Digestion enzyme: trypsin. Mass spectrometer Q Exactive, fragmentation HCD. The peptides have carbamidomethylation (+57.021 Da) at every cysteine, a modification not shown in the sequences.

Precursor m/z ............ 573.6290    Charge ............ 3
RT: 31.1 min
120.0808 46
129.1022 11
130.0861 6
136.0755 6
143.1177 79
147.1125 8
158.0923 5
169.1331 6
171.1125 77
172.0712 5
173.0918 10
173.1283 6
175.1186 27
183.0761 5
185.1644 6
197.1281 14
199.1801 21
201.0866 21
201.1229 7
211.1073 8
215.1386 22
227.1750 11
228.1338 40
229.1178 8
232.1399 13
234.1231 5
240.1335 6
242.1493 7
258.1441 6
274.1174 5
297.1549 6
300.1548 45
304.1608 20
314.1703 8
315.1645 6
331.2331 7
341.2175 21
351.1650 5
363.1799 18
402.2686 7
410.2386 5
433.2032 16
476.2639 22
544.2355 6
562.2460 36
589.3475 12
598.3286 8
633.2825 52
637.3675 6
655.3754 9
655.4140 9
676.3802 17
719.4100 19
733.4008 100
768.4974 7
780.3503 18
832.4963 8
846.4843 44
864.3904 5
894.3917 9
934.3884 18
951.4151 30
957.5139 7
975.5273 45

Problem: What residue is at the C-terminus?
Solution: Arginine, R.

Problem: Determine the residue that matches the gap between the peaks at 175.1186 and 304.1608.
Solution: Between the peaks lies a gap of 129.0422, matching glutamate (E), for which the residue mass is 129.0426.

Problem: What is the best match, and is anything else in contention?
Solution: VQILNSLGNFAEEER
How sure: 99%

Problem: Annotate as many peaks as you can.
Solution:
120.08 → Imm-F
158.09 → y1-NH3
175.12 → y1
211.11 → b2-NH3
228.13 → b2
240.13 → int. SLG-H2O
258.14 → int. SLG
297.15 → int. LNS-H2O
304.16 → y2
315.16 → int. LNS
341.22 → b3
433.20 → y3
544.24 → y4-H2O
562.25 → y4
633.28 → y5
637.37 → b6-H2O
655.38 → b6
780.35 → y6
894.39 → y7
934.39 → y8-NH3
951.42 → y8
Apparently also in the isolation window: AVEIGSLLMGR [z=2] - b2 171.11, y2 232.14, b3 300.15, y3 363.18, y4 476.26, y5 589.35, y6 676.38, y7 733.40, y8 846.48, y9 975.53